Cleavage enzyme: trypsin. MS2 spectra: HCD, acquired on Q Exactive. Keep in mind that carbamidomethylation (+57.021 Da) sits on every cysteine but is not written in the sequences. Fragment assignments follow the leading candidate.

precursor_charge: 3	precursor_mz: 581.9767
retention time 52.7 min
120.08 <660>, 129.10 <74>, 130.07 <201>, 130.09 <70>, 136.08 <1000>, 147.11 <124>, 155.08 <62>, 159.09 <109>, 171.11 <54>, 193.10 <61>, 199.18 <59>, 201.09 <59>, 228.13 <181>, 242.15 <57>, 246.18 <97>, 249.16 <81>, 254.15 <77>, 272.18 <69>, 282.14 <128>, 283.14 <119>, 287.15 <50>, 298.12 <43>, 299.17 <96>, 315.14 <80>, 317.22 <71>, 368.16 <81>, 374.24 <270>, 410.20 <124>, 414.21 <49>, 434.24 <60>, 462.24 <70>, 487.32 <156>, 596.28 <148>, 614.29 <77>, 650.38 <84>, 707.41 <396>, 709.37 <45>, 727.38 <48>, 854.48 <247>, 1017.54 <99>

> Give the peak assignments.
y1	147.11
y2	246.18
y3	317.22
y4	374.24
y5	487.32
y6	650.38
y7	707.41
y8	854.48
y9	1017.54
b2	201.09
b5	614.29
b6	727.38
y1-18	129.10
y1-17	130.09
b3-18	282.14
b4-18	410.20
b5-18	596.28
b6-18	709.37
internal AV	171.11
internal VQ	228.13
internal LGA	242.15
internal QW-28	287.15
internal AVQ	299.17
internal QW	315.14
internal YFG	368.16
internal VQW	414.21
immonium F	120.08
immonium Y	136.08
immonium W	159.09

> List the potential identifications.
EAVQWLYFGYLGAVK [99%]

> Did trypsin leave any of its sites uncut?
None were missed.